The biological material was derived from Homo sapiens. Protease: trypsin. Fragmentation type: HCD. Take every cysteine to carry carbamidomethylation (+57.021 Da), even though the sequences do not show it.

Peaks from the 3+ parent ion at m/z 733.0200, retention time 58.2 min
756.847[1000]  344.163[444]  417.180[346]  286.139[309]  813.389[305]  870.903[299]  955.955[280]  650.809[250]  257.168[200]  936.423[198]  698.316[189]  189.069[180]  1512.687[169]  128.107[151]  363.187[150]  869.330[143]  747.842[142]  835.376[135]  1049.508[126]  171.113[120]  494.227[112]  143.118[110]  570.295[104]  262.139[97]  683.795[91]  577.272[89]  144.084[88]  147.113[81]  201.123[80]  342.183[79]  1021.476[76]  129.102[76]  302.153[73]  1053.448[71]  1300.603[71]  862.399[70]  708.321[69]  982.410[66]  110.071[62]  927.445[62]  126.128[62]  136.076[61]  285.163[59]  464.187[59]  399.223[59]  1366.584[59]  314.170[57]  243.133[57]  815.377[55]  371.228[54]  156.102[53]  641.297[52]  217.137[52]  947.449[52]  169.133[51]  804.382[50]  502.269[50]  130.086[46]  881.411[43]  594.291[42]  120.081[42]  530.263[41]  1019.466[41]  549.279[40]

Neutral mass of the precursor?
First m/z − 1.00728, then × 3: 2196.038 Da.

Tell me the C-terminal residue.
Lysine [K].

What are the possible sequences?
[Acetyl]-IMGLDLPDGGHLTHGFMTDK, probability 0.99

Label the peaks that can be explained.
110.071 immonium H; 120.081 immonium F; 128.107 a1; 129.102 y1-H2O; 130.086 y1-NH3; 143.118 int. GL-CO; 147.113 y1; 156.102 b1; 171.113 int. GL; 189.069 int. MG; 262.139 y2; 286.139 int. GLD; 302.153 int. MGL; 344.163 b3; 363.187 y3; 399.223 int. GLDL; 417.180 int. MGLD; 464.187 int. PDGGH; 494.227 y4; 577.272 int. PDGGHL; 641.297 y5; 650.809 y12 2+; 698.316 y6; 708.321 y13 2+; 747.842 y14-H2O 2+; 756.847 y14 2+; 804.382 y15-H2O 2+; 813.389 y15 2+; 835.376 y7; 870.903 y16 2+; 927.445 y17 2+; 936.423 y8; 947.449 y18-NH3 2+; 955.955 y18 2+; 1021.476 y19 2+; 1049.508 y9; 1300.603 y12; 1512.687 y14

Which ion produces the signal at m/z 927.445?
At m/z 927.445 the ion is y17 2+, which denotes the last 17 residues (LDLPDGGHLTHGFMTDK), charge 2+.

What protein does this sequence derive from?
Serine hydroxymethyltransferase, cytosolic (SHMT1, P34896), residues 138 to 157.

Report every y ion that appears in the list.
y1, y2, y3, y4, y5, y6, y7, y8, y9, y12, y13, y14, y15, y16, y17, y18 and y19.